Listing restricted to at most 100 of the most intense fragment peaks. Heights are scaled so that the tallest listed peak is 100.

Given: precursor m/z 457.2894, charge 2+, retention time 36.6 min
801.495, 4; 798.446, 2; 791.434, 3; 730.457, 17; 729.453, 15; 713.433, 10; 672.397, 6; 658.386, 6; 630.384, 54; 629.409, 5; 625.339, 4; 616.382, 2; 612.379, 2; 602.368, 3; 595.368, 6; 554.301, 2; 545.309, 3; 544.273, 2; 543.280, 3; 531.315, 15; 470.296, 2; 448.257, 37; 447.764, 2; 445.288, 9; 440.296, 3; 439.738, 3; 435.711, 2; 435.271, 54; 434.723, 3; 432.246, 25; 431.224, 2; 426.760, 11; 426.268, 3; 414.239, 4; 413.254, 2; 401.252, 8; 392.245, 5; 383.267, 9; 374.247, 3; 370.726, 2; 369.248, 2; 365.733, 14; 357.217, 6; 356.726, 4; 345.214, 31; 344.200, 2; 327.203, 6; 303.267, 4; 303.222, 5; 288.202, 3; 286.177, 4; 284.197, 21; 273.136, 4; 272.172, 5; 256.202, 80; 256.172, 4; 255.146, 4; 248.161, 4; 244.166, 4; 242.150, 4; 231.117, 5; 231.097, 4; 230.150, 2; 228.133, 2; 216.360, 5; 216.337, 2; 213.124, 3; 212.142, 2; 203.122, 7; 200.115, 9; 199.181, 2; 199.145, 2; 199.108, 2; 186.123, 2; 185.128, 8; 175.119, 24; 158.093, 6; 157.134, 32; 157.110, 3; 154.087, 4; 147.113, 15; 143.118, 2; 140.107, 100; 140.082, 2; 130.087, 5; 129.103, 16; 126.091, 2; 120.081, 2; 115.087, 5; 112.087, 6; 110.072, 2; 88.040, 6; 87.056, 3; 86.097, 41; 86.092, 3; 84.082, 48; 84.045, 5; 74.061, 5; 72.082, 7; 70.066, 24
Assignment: K[+56.0262]VVVSPTK
Confidence: probable, 90%
Calculated mass: 912.5644 Da
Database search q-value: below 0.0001
Taxon: Homo sapiens
Measured neutral mass: 912.564 Da
Residues whose order the peaks leave open: none
Assigned peaks: 256.202 a2; 630.384 y6; 84.082 imm. K-NH3; 157.134 a1; 345.214 y3; 432.246 y4; 70.066 imm. P; 284.197 b2; 129.103 y1-H2O; 729.453 y7; 147.113 y1; 531.315 y5; 383.267 b3; 72.082 imm. V; 327.203 y3-H2O; 130.087 y1-NH3; 74.061 imm. T; 248.161 y2; 414.239 y4-H2O; 286.177 int. VVS; 612.379 y6-H2O; 230.150 y2-H2O

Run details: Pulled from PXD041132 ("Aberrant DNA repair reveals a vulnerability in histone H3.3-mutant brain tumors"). This sample is of Homo sapiens origin. Experimental condition: strain: U2OS; material: cells (histone gel bands from total extract). Enzymatic digestion was performed using trypsin. Setup: Q Exactive HF, HCD.